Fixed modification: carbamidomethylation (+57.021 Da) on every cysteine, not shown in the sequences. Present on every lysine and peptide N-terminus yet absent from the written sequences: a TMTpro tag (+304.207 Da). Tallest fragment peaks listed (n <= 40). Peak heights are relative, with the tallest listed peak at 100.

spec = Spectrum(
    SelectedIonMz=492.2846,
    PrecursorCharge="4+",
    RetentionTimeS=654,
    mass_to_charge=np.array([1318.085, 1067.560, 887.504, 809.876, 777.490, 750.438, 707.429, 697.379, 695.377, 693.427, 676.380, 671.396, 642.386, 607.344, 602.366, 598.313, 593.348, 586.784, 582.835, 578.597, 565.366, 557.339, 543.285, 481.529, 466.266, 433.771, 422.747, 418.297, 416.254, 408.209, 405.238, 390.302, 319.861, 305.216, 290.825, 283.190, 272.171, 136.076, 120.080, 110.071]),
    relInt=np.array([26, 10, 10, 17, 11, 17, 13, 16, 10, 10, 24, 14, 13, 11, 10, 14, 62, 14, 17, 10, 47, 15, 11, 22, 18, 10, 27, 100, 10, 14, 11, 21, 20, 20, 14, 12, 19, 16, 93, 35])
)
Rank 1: LFQCLLHR(cit)ALHPR
ID confidence: probable, 90%
Modified residues: citrullination on R8 | Elemental formula: C83[13C]7H145N25[15N]2O20S | Calculated monoisotopic mass: 1965.1055 Da | Cleavages seen: 8 of 12 | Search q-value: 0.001 | Taxon: Homo sapiens | Order not fixed by the main ion series: A9-H11, P12-R13
Fragment assignments: 110.071 [immonium H]; 120.080 [immonium F]; 272.171 [y2]; 305.216 [cleaved tag]; 390.302 [a1]; 418.297 [b1]; 557.339 [y9^2+]; 565.366 [b2]; 593.348 [y5]; 693.427 [b3]; 750.438 [y6]; 887.504 [y7]

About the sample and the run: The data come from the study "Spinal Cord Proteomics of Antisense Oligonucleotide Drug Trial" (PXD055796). Taxonomy: Homo sapiens. Sample conditions: run type: fraction series; material: spinal cord tissue; extract: high-pH reversed-phase peptide fraction; fraction: 57. The peptides result from digestion with trypsin. Note that the data were acquired on Orbitrap Astral with HCD fragmentation.